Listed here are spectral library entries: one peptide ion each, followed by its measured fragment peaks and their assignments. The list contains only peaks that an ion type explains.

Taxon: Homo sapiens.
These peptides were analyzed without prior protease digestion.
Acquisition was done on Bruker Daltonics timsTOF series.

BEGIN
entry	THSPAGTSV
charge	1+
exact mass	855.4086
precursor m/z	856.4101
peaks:
239.108, 125 [b2]
288.154, 39 [y3-H2O]
326.137, 108 [b3]
494.217, 127 [b5]
513.269, 103 [y6-H2O]
531.271, 1000 [y6]
533.264, 42 [b6-H2O]
600.300, 238 [y7-H2O]
618.306, 877 [y7]
634.307, 121 [b7-H2O]
652.304, 153 [b7]
737.357, 36 [y8-H2O]
739.324, 115 [b8]
755.365, 39 [y8]
838.405, 134 [p-H2O]
END
Conf.: 0.99

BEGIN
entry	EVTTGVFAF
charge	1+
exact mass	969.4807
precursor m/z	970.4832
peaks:
330.171, 209 [b3]
384.192, 120 [y3]
431.217, 146 [b4]
470.218, 863 [b5-H2O]
488.230, 732 [b5]
569.291, 685 [b6-H2O]
587.301, 1000 [b6]
716.355, 400 [b7-H2O]
734.376, 479 [b7]
742.370, 183 [y7]
787.393, 172 [b8-H2O]
805.402, 338 [b8]
END
Conf.: 0.99

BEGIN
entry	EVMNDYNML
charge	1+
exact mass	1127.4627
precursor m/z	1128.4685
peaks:
361.114, 306 [internal-MND]
456.197, 274 [b4-H2O]
474.195, 293 [b4]
507.172, 240 [internal-NDYN]
524.178, 259 [internal-MNDY]
571.215, 969 [b5-H2O]
572.207, 236 [b5-NH3]
589.222, 822 [b5]
724.295, 477 [a6]
734.273, 790 [b6-H2O]
735.267, 416 [b6-NH3]
752.286, 1000 [b6]
849.299, 835 [b7-NH3]
866.330, 871 [b7]
900.362, 375 [y7]
979.360, 654 [b8-H2O]
997.369, 899 [b8]
1110.451, 211 [p-H2O]
1111.454, 516 [p-NH3]
END
Conf.: 0.99